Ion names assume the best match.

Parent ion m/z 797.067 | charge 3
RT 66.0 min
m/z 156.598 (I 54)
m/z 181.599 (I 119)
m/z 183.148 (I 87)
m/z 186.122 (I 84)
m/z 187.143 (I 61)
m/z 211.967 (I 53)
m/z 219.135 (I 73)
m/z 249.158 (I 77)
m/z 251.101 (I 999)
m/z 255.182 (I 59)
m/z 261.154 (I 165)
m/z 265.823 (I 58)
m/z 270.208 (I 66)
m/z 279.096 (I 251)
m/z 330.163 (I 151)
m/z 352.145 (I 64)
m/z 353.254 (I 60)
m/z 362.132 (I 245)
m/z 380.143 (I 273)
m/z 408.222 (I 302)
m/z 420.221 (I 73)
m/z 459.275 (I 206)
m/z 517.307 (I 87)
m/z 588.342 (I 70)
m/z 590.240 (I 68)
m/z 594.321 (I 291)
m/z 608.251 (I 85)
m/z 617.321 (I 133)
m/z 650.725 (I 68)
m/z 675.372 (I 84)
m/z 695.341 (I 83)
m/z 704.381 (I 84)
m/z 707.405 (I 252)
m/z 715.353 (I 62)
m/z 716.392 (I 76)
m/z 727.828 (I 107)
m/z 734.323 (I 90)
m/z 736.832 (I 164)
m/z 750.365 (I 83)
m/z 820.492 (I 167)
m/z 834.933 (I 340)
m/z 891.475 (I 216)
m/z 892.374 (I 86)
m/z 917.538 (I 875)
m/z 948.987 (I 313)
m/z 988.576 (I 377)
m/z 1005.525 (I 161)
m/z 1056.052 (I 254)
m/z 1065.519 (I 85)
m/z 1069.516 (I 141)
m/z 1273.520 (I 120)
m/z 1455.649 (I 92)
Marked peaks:
a2 251.101
y9 917.538
y10 988.576
y16^2 834.933
y18^2 948.987
y4 408.222
y6 594.321
b3 380.143
y20^2 1056.052
y7 707.405
b2 279.096
b3-18 362.132
y17^2 891.475
y9^2 459.275
y8 820.492
y3 261.154
b13^2 736.832
y19^2 1005.525
int TLD 330.163
b11 1273.520
b13-18^2 727.828
b5 608.251
y2-18 186.122
b5-18 590.240
a3 352.145
Best candidate: DYTLDIHDENGKAPLLSVFGGK
Confidence in the match: 99%
Matched intensity: 75% | Measured neutral mass: 2388.179 Da

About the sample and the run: The protease used was trypsin. Note that the data were acquired on Orbitrap Fusion Lumos with HCD fragmentation.